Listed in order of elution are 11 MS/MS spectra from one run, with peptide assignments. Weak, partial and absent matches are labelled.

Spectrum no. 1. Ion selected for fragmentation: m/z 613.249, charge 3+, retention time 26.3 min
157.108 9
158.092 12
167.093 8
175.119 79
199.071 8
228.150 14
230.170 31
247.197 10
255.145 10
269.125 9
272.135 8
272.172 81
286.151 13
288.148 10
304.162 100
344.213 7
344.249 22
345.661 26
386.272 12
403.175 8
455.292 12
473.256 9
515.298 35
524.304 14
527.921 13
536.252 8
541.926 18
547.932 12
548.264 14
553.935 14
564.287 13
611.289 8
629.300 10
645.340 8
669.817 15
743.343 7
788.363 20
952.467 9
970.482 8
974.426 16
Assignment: [TMT6plex]-RS[Phospho]PS[Phospho]SEDDRDER, probability 50% / [TMT6plex]-RS[Phospho]PSS[Phospho]EDDRDER, probability 45%
Protein: Katanin p80 WD40 repeat-containing subunit B1 (KATNB1, Q9BVA0)
Explained peaks for the leading candidate:
ion	m/z
y1-H2O	157.108
y1-NH3	158.092
y1	175.119
b2-H3PO4^2	228.150
tag ion	230.170
y2-H2O	286.151
y4^2	288.148
y2	304.162
y5^2	345.661
b1	386.272
y6^2	403.175
b2-H3PO4	455.292

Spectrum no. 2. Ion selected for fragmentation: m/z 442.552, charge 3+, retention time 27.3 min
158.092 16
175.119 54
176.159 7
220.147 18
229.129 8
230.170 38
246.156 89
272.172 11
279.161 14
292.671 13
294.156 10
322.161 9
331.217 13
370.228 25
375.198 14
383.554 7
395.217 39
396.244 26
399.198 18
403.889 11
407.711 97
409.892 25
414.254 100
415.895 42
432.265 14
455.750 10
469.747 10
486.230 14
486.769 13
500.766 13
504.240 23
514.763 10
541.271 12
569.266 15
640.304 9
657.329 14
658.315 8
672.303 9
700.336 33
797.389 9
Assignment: [TMT6plex]-TT[Phospho]PGREEAR, probability 98%
Matched intensity: 63%; Protein: Apolipoprotein B receptor (APOBR, Q0VD83)
Explained peaks:
ion	m/z
y1-NH3	158.092
y1	175.119
y2-NH3	229.129
tag ion	230.170
y2	246.156
y5-NH3^2	322.161
b1	331.217
y3	375.198
y7-NH3^2	399.198
y7^2	407.711
parent-H3PO4^3	409.892
b2-H3PO4	414.254
y4-H2O	486.230
y4	504.240
internal PGREE	569.266
internal PGREEA	640.304
y6-NH3	700.336
y7-NH3	797.389

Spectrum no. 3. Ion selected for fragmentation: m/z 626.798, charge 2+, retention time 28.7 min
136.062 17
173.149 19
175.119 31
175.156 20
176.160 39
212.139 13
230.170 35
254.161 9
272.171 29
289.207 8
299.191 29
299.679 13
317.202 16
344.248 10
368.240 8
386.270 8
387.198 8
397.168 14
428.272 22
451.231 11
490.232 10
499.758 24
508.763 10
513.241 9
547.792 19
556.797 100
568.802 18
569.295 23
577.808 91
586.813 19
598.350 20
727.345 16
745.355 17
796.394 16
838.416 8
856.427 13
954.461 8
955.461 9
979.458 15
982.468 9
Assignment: [TMT6plex]-S[Phospho]PESDRPR, probability 90% / [TMT6plex]-SPES[Phospho]DRPR, probability 5%
Matched intensity: 33%; Protein: RNA-binding protein 15 (RBM15, Q96T37)
Explained peaks for the leading candidate:
ion	m/z
y1	175.119
tag ion	230.170
y2-H2O	254.161
y2	272.171
b1	397.168
y3	428.272
parent-H3PO4^2	577.808
b5-H3PO4	727.345
y7-H2O	838.416
y7	856.427

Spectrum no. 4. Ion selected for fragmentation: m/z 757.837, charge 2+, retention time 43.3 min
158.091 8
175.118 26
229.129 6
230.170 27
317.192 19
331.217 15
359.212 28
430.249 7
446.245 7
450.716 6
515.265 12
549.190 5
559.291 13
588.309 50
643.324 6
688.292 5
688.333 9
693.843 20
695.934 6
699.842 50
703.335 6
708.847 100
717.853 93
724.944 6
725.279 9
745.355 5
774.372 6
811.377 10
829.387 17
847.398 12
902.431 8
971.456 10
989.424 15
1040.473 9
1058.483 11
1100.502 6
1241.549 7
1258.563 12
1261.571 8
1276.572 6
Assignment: [TMT6plex]-ESS[Phospho]QADAAEAAR, probability 98%
Matched intensity: 54%; Protein: Zinc finger protein 131 (ZNF131, P52739)
Explained peaks:
ion	m/z
y1-NH3	158.091
y1	175.118
y2-NH3	229.129
tag ion	230.170
y3	317.192
a1	331.217
b1	359.212
b2	446.245
b3-H3PO4	515.265
y6	588.309
b4-H3PO4	643.324
y7	703.335
parent-H3PO4^2	708.847
y8	774.372
b6-H3PO4	829.387
y9	902.431
b8-H3PO4	971.456
y11-H3PO4	1058.483
b9-H3PO4	1100.502

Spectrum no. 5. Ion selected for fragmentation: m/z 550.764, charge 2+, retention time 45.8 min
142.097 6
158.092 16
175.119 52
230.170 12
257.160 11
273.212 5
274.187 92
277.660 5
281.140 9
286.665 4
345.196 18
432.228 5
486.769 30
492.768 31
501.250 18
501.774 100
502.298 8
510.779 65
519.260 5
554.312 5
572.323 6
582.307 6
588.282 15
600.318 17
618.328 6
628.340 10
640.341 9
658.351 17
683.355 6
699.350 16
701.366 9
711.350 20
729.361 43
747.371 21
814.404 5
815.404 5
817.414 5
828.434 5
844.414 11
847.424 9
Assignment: [TMT6plex]-DSS[Phospho]VEVR, probability 98%
Matched intensity: 56%; Protein: Eukaryotic translation initiation factor 3 subunit D (EIF3D, O15371)
Explained peaks:
ion	m/z
y1-NH3	158.092
y1	175.119
tag ion	230.170
y2-NH3	257.160
y2	274.187
b1	345.196
b2	432.228
b3-H3PO4	501.250
parent-H3PO4^2	501.774
y4	502.298
b4-H3PO4	600.318
y6-H3PO4	658.351
b5-H3PO4	729.361
b6-H3PO4	828.434

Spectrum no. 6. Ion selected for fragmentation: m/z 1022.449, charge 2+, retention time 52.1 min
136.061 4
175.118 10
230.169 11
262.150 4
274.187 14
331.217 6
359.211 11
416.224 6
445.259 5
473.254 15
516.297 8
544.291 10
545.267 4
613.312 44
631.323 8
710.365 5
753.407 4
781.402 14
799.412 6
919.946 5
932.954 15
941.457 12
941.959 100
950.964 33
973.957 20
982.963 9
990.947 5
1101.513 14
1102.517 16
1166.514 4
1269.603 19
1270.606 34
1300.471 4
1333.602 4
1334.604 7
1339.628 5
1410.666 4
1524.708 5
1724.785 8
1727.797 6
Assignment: [TMT6plex]-ENASPAPGT[Phospho]TAEEAM[Oxidation]SR, probability 25% / [TMT6plex]-ENASPAPGTT[Phospho]AEEAM[Oxidation]SR, probability 25% / [TMT6plex]-ENAS[Phospho]PAPGTTAEEAM[Oxidation]SR, probability 20% / [TMT6plex]-ENASPAPGTTAEEAM[Oxidation]S[Phospho]R, probability 15%
Protein: Large proline-rich protein BAG6 (BAG6, P46379)
Explained peaks for the leading candidate:
ion	m/z
y1	175.118
tag ion	230.169
y2	262.150
a1	331.217
b1	359.211
y4-CH4SO	416.224
a2	445.259
b2	473.254
a3	516.297
b3	544.291
y5-CH4SO	545.267
b4-H2O	613.312
b4	631.323
b5-H2O	710.365
b6-H2O	781.402
b6	799.412

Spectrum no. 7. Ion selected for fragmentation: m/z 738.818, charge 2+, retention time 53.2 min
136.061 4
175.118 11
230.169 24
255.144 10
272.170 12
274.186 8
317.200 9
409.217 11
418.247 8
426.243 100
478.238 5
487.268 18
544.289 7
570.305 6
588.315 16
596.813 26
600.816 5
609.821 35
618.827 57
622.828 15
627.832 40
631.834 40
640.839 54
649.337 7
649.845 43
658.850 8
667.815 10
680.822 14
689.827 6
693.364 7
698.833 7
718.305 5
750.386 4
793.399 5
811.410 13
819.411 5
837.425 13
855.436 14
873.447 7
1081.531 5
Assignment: [TMT6plex]-STS[Phospho]TPTS[Phospho]PGPR, probability 50% / [TMT6plex]-STST[Phospho]PTS[Phospho]PGPR, probability 40%
Protein: Ataxin-2-like protein (ATXN2L, Q8WWM7)
Explained peaks for the leading candidate:
ion	m/z
y1	175.118
tag ion	230.169
y2-NH3	255.144
y2	272.170
b1	317.200
y4-NH3	409.217
b2	418.247
y4	426.243
b3-H3PO4	487.268
b4-H3PO4	588.315
parent-H3PO4^2	689.827
y7-H3PO4	693.364

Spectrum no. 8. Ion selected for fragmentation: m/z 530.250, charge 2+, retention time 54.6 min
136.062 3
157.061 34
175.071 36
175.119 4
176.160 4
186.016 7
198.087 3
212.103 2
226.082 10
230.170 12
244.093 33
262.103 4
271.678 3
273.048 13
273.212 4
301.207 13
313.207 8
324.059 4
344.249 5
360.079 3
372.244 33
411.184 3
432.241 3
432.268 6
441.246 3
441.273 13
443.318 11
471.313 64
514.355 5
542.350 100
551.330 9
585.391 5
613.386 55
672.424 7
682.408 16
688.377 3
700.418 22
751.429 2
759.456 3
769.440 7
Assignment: [TMT6plex]-AAVAASSSS[Phospho], probability 85% / [TMT6plex]-AAVAASSS[Phospho]S, probability 10%
Matched intensity: 73%; Protein: Large ribosomal subunit protein eL37 (RPL37, P61927)
Explained peaks for the leading candidate:
ion	m/z
y2-H3PO4	175.071
y1	186.016
tag ion	230.170
y3-H3PO4	262.103
y2	273.048
a1	273.212
b1	301.207
a2	344.249
y3	360.079
b2	372.244
a3	443.318
b3	471.313
a4	514.355
b4	542.350
a5	585.391
b5	613.386
a6	672.424
b6-H2O	682.408
b6	700.418
b7-H2O	769.440

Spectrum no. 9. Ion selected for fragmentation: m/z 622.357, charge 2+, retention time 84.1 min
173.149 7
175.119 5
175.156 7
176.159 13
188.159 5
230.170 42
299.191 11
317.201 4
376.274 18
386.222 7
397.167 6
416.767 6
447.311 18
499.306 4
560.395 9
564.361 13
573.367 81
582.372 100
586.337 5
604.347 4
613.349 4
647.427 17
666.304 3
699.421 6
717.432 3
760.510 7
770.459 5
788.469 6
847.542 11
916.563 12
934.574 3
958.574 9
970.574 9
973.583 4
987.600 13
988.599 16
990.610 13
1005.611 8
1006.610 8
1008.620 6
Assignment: [TMT6plex]-S[Phospho]SLSLAK[TMT6plex], probability 95%
Matched intensity: 46%; Protein: Rho guanine nucleotide exchange factor 2 (ARHGEF2, Q92974)
Explained peaks:
ion	m/z
tag ion	230.170
y1	376.274
b2-H3PO4	386.222
b1	397.167
y2	447.311
b3-H3PO4	499.306
y3	560.395
parent-H3PO4^2	573.367
b4-H3PO4	586.337
parent-H2O^2	613.349
y4	647.427
b4-H2O	666.304
b5-H3PO4	699.421
y5	760.510
b6-H3PO4	770.459
y6	847.542

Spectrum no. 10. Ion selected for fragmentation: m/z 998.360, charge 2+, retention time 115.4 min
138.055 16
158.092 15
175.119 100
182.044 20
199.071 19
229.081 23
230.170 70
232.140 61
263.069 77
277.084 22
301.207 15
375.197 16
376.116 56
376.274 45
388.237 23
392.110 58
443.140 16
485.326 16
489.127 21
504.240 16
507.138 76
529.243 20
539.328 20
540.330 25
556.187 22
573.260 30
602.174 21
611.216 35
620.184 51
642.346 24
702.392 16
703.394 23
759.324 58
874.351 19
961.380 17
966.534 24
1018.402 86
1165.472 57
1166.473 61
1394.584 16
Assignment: [Acetyl]-ADM[Oxidation]EDLFGSDADS[Phospho]EAER, probability 99%
Matched intensity: 63%; Protein: RNA polymerase-associated protein LEO1 (LEO1, Q8WVC0)
Explained peaks:
ion	m/z
y1-NH3	158.092
y1	175.119
b2	229.081
internal DM[Oxidation]	263.069
internal M[Oxidation]E	277.084
y3	375.197
b3	376.116
internal DM[Oxidation]E	392.110
y4	504.240
internal DM[Oxidation]ED	507.138
b5-CH4SO	556.187
y5-H3PO4	573.260
b5-H2O	602.174
b5	620.184
y7-H3PO4	759.324
y8-H3PO4	874.351
y9-H3PO4	961.380
y10-H3PO4	1018.402
y11-H3PO4	1165.472
y11-H3PO4+i	1166.473

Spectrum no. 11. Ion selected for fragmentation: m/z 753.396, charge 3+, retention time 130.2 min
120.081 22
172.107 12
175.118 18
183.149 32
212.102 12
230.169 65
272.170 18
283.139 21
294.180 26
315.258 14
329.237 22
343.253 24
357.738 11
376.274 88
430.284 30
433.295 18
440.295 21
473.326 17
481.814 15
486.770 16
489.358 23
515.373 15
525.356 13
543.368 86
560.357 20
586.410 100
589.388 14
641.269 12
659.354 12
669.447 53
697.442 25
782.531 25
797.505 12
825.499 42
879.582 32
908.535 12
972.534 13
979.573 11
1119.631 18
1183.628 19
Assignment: [TMT6plex]-ISLPGQM[Oxidation]AGT[Phospho]PIT[Phospho]PLK[TMT6plex], probability 99%
Matched intensity: 70%; Protein: Golgi reassembly-stacking protein 2 (GORASP2, Q9H8Y8)
Explained peaks:
ion	m/z
tag ion	230.169
internal PGQ	283.139
a1	315.258
b1	343.253
y1	376.274
b2	430.284
y6-H3PO4^2	440.295
y2	489.358
a3	515.373
b3-H2O	525.356
b3	543.368
y3	586.410
y4-H3PO4	669.447
b5	697.442
y5-H3PO4	782.531
a6	797.505
b6	825.499
y6-H3PO4	879.582
b7-CH4SO	908.535
b7	972.534
b8-CH4SO	979.573
b10-H3PO4	1183.628

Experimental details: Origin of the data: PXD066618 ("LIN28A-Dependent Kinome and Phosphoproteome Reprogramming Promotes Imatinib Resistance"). The sample is from Homo sapiens. The digest was prepared with trypsin. Setup: Q Exactive Plus, HCD.